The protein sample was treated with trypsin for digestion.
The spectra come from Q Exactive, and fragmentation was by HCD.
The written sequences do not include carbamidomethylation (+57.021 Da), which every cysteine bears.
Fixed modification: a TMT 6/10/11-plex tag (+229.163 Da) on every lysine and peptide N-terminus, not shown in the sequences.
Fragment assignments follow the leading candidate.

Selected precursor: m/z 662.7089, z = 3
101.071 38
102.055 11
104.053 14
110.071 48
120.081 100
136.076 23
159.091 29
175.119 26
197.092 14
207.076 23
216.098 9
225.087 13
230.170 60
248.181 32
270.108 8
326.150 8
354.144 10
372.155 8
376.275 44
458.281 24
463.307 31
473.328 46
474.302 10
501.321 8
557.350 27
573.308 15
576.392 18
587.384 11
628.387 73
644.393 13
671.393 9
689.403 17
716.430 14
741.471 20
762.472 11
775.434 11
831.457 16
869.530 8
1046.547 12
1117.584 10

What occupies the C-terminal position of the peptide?
Arginine, R.

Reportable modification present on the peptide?
No.

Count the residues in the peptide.
Length: 16 residues.

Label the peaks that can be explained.
175.119 = y1 +R, 474.302 = y4 +SVI, 587.384 = y5 +L, 716.430 = y6 +E, 831.457 = y7 +D, 1046.547 = y9 +SQ, 1117.584 = y10 +A, 458.281 = b2 +LD, 557.350 = b3 +V, 628.387 = b4 +A, 741.471 = b5 +L, 869.530 = b6 +Q, 101.071 = Q immonium, 102.055 = E immonium, 230.170 = cleaved tag

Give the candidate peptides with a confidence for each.
LDVALQASQDELSVIR (firm, 99%)

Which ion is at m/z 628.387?
The ion b4 gives the peak at m/z 628.387; it corresponds to the first 4 residues (LDVA), charge 1+.

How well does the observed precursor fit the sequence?
The theoretical m/z is 662.7071, which gives an error of +2.6 ppm.